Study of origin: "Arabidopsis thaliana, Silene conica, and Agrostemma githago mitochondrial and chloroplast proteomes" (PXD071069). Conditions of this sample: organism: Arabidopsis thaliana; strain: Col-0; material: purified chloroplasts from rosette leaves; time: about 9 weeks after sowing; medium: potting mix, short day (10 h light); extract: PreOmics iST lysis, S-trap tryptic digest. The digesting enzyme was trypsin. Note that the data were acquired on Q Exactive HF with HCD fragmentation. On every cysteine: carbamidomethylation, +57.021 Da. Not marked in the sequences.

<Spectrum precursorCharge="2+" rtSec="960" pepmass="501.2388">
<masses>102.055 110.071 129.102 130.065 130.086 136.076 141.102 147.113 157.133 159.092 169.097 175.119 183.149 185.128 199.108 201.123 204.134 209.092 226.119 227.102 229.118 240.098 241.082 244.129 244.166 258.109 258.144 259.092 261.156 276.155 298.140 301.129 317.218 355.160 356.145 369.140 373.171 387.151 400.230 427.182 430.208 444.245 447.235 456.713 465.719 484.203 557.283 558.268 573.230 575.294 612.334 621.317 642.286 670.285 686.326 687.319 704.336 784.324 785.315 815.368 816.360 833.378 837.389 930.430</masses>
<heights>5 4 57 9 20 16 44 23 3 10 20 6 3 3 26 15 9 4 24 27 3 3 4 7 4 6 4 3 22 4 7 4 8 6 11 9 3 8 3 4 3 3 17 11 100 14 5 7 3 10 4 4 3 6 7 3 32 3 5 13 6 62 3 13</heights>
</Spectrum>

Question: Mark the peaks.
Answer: 147.113 [y1 +K], 261.156 [y2 +N], 447.235 [y3 +W], 575.294 [y4 +Q], 704.336 [y5 +E], 833.378 [y6 +E], 930.430 [y7 +P], 465.719 [y7^2], 169.097 [b2 +AP], 298.140 [b3 +E], 427.182 [b4 +E], 129.102 [y1-18], 130.086 [y1-17], 244.129 [y2-17], 430.208 [y3-17], 557.283 [y4-18], 558.268 [y4-17], 686.326 [y5-18], 815.368 [y6-18], 456.713 [y7-18^2], 141.102 [a2], 199.108 [PE-28 internal], 209.092 [PE-18 internal], 227.102 [PE internal], 240.098 [EQ-18 internal], 241.082 [EE-18 internal], 258.109 [EQ internal], 259.092 [EE internal], 301.129 [WN internal], 356.145 [PEE internal], 369.140 [EEQ-18 internal], 387.151 [EEQ internal], 484.203 [PEEQ internal], 573.230 [EEQW internal], 670.285 [PEEQW internal], 784.324 [PEEQWN internal], 102.055 [E immonium], 159.092 [W immonium]

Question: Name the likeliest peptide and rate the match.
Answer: APEEQWNK
Confidence: 99%

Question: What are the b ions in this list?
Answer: b2, b3 and b4.

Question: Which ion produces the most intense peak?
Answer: The peak at m/z 465.719 belongs to y7^2, i.e. the last 7 residues (PEEQWNK), charge 2+.

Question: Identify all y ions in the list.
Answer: y1, y2, y3, y4, y5, y6 and y7.